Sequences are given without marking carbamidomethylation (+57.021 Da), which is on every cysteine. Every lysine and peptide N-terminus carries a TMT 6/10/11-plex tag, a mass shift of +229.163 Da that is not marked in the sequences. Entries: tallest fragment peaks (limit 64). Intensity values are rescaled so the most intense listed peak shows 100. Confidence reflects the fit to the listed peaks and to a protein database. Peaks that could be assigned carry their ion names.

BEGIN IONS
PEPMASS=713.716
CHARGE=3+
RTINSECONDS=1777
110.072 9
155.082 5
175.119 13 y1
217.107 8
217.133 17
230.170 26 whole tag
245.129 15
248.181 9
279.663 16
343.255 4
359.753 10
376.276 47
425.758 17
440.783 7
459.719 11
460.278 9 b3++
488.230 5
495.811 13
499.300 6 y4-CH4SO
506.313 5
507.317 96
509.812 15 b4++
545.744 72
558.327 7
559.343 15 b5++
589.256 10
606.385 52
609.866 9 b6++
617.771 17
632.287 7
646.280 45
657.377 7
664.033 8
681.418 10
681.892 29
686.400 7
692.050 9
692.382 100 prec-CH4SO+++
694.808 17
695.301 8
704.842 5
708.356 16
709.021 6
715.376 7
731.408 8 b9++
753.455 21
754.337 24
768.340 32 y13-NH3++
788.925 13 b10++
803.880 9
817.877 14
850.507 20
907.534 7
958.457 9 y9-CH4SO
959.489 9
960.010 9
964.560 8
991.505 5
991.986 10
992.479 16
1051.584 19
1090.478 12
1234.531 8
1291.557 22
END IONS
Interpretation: KNW(diox)VVTGADDM(ox)QIR [0.40]
Measured neutral mass: 2138.126 Da

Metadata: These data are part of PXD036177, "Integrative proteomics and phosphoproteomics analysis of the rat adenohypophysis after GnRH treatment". Species sampled: Rattus norvegicus. Recorded for this sample: material: adenohypophysis; multiplexed conditions: negative control and GnRH (gonadorelin) treated. Digestion: trypsin. MS2 spectra: HCD, acquired on Q Exactive HF.